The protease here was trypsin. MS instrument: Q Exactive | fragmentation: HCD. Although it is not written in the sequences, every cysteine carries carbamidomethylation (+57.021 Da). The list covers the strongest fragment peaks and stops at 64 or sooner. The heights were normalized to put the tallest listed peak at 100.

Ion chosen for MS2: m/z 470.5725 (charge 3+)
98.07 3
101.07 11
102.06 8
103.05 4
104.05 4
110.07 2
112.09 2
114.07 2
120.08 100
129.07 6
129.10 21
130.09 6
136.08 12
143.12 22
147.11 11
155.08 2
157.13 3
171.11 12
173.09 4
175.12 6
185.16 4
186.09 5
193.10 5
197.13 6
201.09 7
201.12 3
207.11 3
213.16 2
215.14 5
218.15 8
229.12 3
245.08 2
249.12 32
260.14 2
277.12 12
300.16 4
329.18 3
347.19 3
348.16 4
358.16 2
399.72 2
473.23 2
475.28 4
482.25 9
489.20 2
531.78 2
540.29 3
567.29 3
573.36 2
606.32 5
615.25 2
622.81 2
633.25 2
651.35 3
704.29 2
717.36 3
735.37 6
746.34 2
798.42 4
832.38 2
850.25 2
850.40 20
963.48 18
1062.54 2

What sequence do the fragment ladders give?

The precursor appears at m/z 470.5725 with charge 3+; its neutral mass is 1408.696 Da.

The y ions, taken from the C-terminus, build up from water plus a proton (19.018):
y1 147.11: +128.09 = K
y2 218.15: +71.04 = A
y3 347.19: +129.04 = E
y4 475.28: +128.09 = K
y5 606.32: +131.04 = M
y6 735.37: +129.05 = E
y7 850.40: +115.03 = D
y8 963.48: +113.08 = L/I
y9 1062.54: +99.06 = V
From the final y ion to the full peptide (MH+): 347.16 = residues left unassigned

b-ion series, N-terminus onward, starting at 1.007 (a proton):
b2 277.12: +276.11 = maybe E + F; order not shown
b3 348.16: +71.04 = A

What the steps support is (276.11 Da)AVLDEMKEAK; they leave the rest open. Read L as L or I.

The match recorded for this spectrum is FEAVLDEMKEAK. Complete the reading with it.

276.11 Da is FE, whose residues add up to 276.111.
Whole peptide: calculated 1408.691 Da, measured 1408.696.

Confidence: firm
Ion assignments: 102.06 [Imm-E] | 104.05 [Imm-M] | 120.08 [Imm-F] | 129.10 [y1-H2O] | 130.09 [y1-NH3] | 143.12 [internal-AV-CO] | 147.11 [y1] | 171.11 [internal-AV] | 173.09 [internal-EA-CO] | 185.16 [internal-VL-CO] | 201.09 [internal-EA] | 201.12 [y2-NH3] | 213.16 [internal-VL] | 218.15 [y2] | 229.12 [internal-LD] | 245.08 [internal-DE] | 249.12 [a2] | 260.14 [internal-MK] | 277.12 [b2] | 300.16 [internal-EAV] | 329.18 [y3-H2O] | 347.19 [y3] | 348.16 [b3] | 358.16 [internal-LDE] | 473.23 [y8-H2O^2] | 475.28 [y4] | 482.25 [y8^2] | 489.20 [internal-LDEM] | 531.78 [y9^2] | 567.29 [y10^2] | 606.32 [y5] | 622.81 [y11-H2O^2] | 717.36 [y6-H2O] | 735.37 [y6] | 832.38 [y7-H2O] | 850.40 [y7] | 963.48 [y8] | 1062.54 [y9]